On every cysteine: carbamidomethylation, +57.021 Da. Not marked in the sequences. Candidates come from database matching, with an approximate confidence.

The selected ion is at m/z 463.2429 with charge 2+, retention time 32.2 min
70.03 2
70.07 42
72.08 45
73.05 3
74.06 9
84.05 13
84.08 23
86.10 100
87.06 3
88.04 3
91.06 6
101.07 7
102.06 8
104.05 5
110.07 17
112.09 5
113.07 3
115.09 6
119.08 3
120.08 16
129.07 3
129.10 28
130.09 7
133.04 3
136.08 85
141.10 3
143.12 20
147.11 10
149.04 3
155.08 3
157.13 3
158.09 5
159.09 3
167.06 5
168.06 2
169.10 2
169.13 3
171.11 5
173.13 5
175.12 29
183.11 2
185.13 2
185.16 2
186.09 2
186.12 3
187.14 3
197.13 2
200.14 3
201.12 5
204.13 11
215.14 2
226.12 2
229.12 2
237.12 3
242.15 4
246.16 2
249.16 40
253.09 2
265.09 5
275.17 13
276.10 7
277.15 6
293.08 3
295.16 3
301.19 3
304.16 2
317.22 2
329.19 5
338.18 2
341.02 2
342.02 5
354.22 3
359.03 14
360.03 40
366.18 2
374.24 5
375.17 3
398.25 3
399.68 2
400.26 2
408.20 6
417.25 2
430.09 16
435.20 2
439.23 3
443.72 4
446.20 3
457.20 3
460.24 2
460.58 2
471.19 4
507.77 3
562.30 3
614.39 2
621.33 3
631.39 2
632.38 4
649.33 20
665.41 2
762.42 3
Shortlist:
1) YLSGMVAGK, probability 99%
Modifications: none | Chemical formula: C41H68N10O12S | Monoisotopic mass: 924.4739 Da | Precursor mass error: -2.9 ppm | Cleavages seen: 7 of 8 | Neutral mass: 924.471 Da | Residues whose order the peaks leave open: G4-M5
Fragment ions:
* 72.08 = immonium V
* 84.08 = immonium K-NH3
* 86.10 = immonium L/I
* 101.07 = AG-CO internal
* 104.05 = immonium M
* 129.07 = AG internal
* 129.10 = y1-H2O
* 130.09 = y1-NH3
* 136.08 = immonium Y
* 143.12 = VA-CO internal
* 147.11 = y1
* 171.11 = VA internal
* 173.13 = LS-CO internal
* 183.11 = LS-H2O internal
* 186.12 = y2-H2O
* 201.12 = LS internal
* 204.13 = y2
* 249.16 = a2
* 275.17 = y3
* 276.10 = SGM internal
* 277.15 = b2
* 374.24 = y4
* 375.17 = SGMV internal
* 562.30 = y6
* 649.33 = y7
* 762.42 = y8

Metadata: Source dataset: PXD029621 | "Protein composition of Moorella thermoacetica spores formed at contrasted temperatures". The sample comes from Moorella thermoacetica ATCC 39073. Sample details: strain: ATCC 39073; material: spores; treatment: sporulation at 55 °C; medium: meat liver agar; extract: total spore protein extract. The digesting enzyme was trypsin. Spectra from Exactive Plus, fragmentation method HCD.